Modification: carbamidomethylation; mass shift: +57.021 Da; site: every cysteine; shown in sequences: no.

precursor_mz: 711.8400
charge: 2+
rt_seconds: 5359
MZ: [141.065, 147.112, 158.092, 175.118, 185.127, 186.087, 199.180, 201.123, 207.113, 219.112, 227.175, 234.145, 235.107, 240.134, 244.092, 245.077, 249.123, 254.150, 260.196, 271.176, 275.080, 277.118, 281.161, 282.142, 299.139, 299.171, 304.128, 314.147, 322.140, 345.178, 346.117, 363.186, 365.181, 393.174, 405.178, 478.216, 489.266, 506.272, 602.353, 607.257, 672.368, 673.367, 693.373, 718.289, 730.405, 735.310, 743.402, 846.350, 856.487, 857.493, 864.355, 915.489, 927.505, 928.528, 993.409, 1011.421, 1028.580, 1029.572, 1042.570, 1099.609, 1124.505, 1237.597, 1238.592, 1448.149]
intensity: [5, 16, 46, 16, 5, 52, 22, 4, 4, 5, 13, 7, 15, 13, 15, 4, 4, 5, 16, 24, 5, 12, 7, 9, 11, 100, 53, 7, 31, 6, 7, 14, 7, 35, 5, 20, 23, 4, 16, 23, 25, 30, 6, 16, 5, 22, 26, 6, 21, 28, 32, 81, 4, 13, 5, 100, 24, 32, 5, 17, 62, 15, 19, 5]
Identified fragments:
y1	147.112
a2	158.092
int. AL	185.127
b2	186.087
int. LL-CO	199.180
int. LL	227.175
y2	234.145
int. ED	245.077
int. FE-CO	249.123
a3	271.176
int. FE	277.118
b3-H2O	281.161
b3-NH3	282.142
b3	299.171
y3-H2O	345.178
y3	363.186
int. FEQ	405.178
y4	478.216
y5	607.257
y6-NH3	718.289
y6	735.310
y7-H2O	846.350
y7	864.355
y8-H2O	993.409
y8	1011.421
y9	1124.505
y10	1237.597
y10 isotope	1238.592
Top candidate: NALLFEQEDESK
Confidence: very strong, 99%
Next best: none in contention
Monoisotopic mass: 1421.6674 Da
Intensity explained: 52%
Bonds covered: 10 of 11
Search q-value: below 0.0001
From protein: Transcriptional regulator (B9G79_06340, A0A1Z3N6U6)
Protein positions: 35-46
Taxon: Bdellovibrio bacteriovorus
Neutral mass: 1421.665 Da
Order not shown by the fragments: N1-A2

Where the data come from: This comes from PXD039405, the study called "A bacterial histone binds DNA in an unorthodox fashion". Sample details: organism: Bdellovibrio bacteriovorus; material: cells; extract: whole cell extract; method: Q Exactive, HCD, 120 min gradient. Digestion was done with trypsin. Precursors were fragmented using HCD.